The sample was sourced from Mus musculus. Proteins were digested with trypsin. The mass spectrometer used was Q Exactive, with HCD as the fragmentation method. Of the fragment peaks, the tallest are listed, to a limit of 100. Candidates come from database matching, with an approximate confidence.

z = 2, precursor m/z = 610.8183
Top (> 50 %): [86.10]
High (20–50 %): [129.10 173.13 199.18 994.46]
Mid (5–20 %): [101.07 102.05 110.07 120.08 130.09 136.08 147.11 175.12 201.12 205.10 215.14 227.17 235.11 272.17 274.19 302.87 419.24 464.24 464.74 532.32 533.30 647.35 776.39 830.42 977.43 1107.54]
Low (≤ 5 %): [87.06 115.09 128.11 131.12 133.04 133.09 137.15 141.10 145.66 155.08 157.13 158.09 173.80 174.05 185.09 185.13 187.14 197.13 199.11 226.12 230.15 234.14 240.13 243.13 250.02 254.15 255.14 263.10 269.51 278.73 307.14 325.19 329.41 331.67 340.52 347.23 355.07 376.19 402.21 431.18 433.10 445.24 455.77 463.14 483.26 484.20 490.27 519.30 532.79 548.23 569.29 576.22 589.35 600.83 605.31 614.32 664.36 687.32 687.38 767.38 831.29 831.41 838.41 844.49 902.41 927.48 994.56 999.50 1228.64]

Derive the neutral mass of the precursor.
Mass (neutral) 1219.622 Da, computed as (m/z − 1.00728) × 2.

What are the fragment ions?
175.12 is y1; 272.17 is y2; 419.24 is y3; 532.32 is y4; 647.35 is y5; 776.39 is y6; 994.46 is y7; 1107.54 is y8; 227.17 is b2; 445.24 is b3; 158.09 is y1-17; 255.14 is y2-17; 402.21 is y3-17; 977.43 is y7-17; 199.18 is a2; 376.19 is int(DIF); 463.14 is int(W[Dioxidation]ED); 576.22 is int(IW[Dioxidation]ED); 86.10 is imm L/I; 102.05 is imm E; 120.08 is imm F

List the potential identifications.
{"IIW[Dioxidation]EDIFPR": 0.90}

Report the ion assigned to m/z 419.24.
The peak at m/z 419.24 is y3: the last 3 residues (FPR), charge 1+.

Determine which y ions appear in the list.
y1, y2, y3, y4, y5, y6, y7 and y8.